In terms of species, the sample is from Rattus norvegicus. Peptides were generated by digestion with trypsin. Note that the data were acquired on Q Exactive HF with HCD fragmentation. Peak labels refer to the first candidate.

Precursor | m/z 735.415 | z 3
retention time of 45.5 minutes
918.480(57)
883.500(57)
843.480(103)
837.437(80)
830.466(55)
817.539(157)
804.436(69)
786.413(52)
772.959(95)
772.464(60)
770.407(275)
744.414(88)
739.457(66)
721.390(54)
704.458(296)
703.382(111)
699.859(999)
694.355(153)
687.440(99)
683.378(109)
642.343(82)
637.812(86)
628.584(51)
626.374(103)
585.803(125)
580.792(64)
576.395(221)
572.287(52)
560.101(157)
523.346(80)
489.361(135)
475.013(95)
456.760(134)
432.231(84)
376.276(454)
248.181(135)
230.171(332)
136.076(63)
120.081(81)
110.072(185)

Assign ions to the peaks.
cleaved tag (230.171), y1 (376.276), b2 (432.231), y2 (489.361), b4-H2O (572.287), y3 (576.395), b5 (703.382), y4 (704.458), b6-H2O (786.413), b6 (804.436), y5 (817.539), b7 (918.480)

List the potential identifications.
(+229.16)-SN(+0.98)ASLTNNQNLIQSLK(+229.16) (prob. 98%)

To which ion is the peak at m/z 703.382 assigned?
That peak, m/z 703.382, is b5: the first 5 residues (SNASL), charge 1+.